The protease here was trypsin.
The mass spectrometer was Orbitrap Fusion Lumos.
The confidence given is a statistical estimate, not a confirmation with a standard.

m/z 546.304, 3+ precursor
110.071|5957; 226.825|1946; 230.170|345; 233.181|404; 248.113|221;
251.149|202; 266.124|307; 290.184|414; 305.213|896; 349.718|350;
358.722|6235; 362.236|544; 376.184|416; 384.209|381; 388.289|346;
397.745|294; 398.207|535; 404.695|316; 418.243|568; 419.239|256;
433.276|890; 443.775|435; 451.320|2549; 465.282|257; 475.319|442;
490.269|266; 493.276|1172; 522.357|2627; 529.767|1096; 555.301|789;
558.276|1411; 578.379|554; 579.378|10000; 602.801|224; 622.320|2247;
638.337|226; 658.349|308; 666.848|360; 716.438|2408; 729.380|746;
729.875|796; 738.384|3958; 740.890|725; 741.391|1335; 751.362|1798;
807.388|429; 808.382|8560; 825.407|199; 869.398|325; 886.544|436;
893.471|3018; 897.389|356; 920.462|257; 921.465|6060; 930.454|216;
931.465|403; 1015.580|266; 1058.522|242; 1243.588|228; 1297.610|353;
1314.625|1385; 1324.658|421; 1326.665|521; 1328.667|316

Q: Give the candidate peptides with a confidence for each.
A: {"(+304.21)-GMEEGLHGAK(+304.21)": "high, 99%"}

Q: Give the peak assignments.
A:
m/z 579.378: y3
m/z 808.382: b5
m/z 358.722: y4^2+
m/z 921.465: b6
m/z 110.071: immonium H
m/z 893.471: a6
m/z 522.357: y2
m/z 451.320: y1
m/z 716.438: y4
m/z 622.320: b3
m/z 751.362: b4
m/z 558.276: b8^2+
m/z 493.276: b2
m/z 529.767: b7^2+
m/z 305.213: whole tag
m/z 362.236: b1
m/z 886.544: y6
m/z 443.775: y6^2+
m/z 266.124: int. HGA
m/z 1015.580: y7
m/z 465.282: a2
m/z 1058.522: b7
m/z 638.337: y9^2+
m/z 251.149: int. LH

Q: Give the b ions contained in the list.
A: b1, b2, b3, b4, b5, b6, b7 and b8.